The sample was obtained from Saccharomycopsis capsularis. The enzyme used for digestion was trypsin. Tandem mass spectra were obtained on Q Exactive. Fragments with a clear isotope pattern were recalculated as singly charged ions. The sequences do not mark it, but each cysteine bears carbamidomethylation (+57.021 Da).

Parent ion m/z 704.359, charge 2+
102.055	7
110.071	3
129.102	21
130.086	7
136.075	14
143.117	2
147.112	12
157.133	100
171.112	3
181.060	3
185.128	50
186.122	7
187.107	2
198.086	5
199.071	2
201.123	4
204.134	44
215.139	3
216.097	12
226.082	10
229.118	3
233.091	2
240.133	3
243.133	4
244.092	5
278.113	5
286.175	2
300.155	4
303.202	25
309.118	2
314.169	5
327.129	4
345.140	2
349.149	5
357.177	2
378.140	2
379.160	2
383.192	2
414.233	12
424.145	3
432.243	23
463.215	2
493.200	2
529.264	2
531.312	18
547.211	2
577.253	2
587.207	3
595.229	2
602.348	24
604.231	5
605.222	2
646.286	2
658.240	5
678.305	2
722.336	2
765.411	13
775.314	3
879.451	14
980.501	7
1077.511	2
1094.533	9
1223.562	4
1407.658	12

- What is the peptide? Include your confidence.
  ALENTNYAVEVGK (almost certain)

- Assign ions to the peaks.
  imm. E = 102.06; y1-H2O = 129.10; y1-NH3 = 130.09; imm. Y = 136.08; int. AV-CO = 143.12; y1 = 147.11; a2 = 157.13; int. AV = 171.11; b2 = 185.13; y2-H2O = 186.12; y2-NH3 = 187.11; int. NT-H2O = 198.09; int. VE-CO = 201.12; y2 = 204.13; int. LE-CO = 215.14; int. NT = 216.10; int. EN-H2O = 226.08; int. VE = 229.12; int. LE = 243.13; int. EN = 244.09; int. NY = 278.11; a3 = 286.18; int. AVE = 300.16; y3 = 303.20; b3 = 314.17; int. ENT-H2O = 327.13; int. ENT = 345.14; int. NYA = 349.15; int. LEN = 357.18; int. TNY = 379.16; y4-H2O = 414.23; y4 = 432.24; int. YAVE = 463.22; int. NTNY = 493.20; b5 = 529.26; y5 = 531.31; y6 = 602.35; y7 = 765.41; y8 = 879.45; y9 = 980.50; y10-NH3 = 1077.51

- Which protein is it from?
  Fimbrin (DASC09_036160, A0AAV5QNU2, Saccharomycopsis crataegensis), residues 470 to 482.

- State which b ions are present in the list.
  b2, b3 and b5.

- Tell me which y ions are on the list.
  y1, y2, y3, y4, y5, y6, y7, y8 and y9.